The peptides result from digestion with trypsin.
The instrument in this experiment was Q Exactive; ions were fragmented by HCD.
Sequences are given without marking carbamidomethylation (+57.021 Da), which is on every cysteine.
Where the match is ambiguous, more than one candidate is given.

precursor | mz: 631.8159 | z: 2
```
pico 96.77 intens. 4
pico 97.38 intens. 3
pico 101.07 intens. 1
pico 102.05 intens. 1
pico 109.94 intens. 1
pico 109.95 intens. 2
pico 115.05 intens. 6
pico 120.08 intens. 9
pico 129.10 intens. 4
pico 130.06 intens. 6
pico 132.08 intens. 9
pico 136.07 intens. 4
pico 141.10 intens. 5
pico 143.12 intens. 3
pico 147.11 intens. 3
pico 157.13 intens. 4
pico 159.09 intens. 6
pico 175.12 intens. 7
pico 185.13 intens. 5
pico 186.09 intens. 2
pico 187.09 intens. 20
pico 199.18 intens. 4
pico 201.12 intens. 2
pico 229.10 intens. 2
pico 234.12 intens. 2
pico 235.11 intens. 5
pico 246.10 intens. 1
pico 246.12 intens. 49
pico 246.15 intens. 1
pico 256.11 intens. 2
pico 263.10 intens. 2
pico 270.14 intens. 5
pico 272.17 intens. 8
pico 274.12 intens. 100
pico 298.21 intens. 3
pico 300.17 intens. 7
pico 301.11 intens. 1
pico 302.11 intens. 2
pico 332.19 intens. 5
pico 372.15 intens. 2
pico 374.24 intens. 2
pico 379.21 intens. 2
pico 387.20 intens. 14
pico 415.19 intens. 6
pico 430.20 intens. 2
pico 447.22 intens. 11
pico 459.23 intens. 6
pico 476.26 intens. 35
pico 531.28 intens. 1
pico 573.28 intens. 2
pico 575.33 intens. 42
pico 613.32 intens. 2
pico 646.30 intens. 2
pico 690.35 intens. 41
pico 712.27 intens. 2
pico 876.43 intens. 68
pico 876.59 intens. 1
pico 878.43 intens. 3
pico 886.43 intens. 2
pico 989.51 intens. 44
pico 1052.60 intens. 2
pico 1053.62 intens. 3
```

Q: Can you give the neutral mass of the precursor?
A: Result 1261.617 Da; calc: (m/z − 1.00728) × 2.

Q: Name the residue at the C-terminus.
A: Arginine, symbol R.

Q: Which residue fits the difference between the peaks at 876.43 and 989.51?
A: The spacing of 113.08 matches leucine or isoleucine (L/I), whose residue mass is 113.08.

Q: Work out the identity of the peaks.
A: 175.12 is y1 +R, 379.21 is y3 +GF, 476.26 is y4 +P, 575.33 is y5 +V, 690.35 is y6 +D, 876.43 is y7 +W, 989.51 is y8 +L, 274.12 is b2 +SW, 387.20 is b3 +L, 573.28 is b4 +W, 459.23 is y4-NH3, 430.20 is y7-NH3++, 256.11 is b2-H2O, 246.12 is a2, 272.17 is int. WL-CO, 300.17 is int. WL, 302.11 is int. WD, 415.19 is int. LWD, 120.08 is F immonium, 159.09 is W immonium

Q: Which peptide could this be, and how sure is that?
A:
#1 SWLWDVPGFR: secure, 99%

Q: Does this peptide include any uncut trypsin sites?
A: Missed cleavages: none.

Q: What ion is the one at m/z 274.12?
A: For m/z 274.12, the assignment is b2: the first 2 residues (SW), charge 1+.

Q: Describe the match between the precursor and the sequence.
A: Error in ppm: -5.7 (calculated m/z 631.8195).